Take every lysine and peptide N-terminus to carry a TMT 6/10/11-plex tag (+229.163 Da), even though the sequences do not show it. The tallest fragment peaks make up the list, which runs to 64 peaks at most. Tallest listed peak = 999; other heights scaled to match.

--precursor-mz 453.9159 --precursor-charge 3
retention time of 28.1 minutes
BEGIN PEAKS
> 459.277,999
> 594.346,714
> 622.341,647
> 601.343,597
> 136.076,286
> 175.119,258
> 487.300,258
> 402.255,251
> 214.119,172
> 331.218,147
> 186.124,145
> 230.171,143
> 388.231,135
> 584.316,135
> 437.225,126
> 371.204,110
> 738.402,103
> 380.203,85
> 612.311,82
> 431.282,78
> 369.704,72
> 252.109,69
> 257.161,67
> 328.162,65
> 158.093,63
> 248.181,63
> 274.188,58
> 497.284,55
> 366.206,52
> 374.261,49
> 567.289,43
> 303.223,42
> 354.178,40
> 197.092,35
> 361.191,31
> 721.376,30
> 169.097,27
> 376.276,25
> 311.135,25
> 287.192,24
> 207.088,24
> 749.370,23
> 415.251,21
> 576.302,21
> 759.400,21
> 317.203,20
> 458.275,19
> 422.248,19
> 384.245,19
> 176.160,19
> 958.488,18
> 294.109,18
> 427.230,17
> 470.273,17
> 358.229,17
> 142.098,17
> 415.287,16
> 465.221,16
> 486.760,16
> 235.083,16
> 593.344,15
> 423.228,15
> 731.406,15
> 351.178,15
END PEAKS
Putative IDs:
  TAGYHNVNVR (0.99)
Error: +0.1 ppm | Intensity explained: 89% | Bonds covered: 9 of 9 | Protein match: Spectrin beta chain (beta-Spec, Q00963) | Taxon: Drosophila melanogaster | Order not fixed by the main ion series: none
Peak labels:
* 175.119 = y1
* 274.188 = y2
* 388.231 = y3
* 487.300 = y4
* 601.343 = y5
* 738.402 = y6
* 369.704 = y6++
* 958.488 = y8
* 331.218 = b1
* 402.255 = b2
* 459.277 = b3
* 622.341 = b4
* 759.400 = b5
* 380.203 = b5++
* 437.225 = b6++
* 486.760 = b7++
* 158.093 = y1-NH3
* 257.161 = y2-NH3
* 371.204 = y3-NH3
* 470.273 = y4-NH3
* 584.316 = y5-NH3
* 721.376 = y6-NH3
* 361.191 = y6-NH3++
* 384.245 = b2-H2O
* 303.223 = a1
* 374.261 = a2
* 431.282 = a3
* 594.346 = a4
* 731.406 = a5
* 186.124 = int NV-CO
* 214.119 = int NV
* 252.109 = int HN
* 328.162 = int NVN
* 351.178 = int HNV
* 427.230 = int NVNV
* 465.221 = int HNVN
* 136.076 = immonium Y
* 230.171 = cleaved tag

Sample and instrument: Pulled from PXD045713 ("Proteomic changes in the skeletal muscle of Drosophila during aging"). Sample origin: Drosophila melanogaster. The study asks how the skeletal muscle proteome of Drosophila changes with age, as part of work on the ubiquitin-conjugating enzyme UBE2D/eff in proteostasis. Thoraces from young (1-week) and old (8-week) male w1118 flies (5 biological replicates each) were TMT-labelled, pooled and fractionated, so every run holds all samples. Conditions of this sample: run type: fraction series; strain: w1118; material: thorax (skeletal muscle), male; mixed conditions: age 1 week and 8 weeks; fraction: 15. The proteins were cleaved with trypsin. Spectra from Orbitrap Fusion, fragmentation method HCD.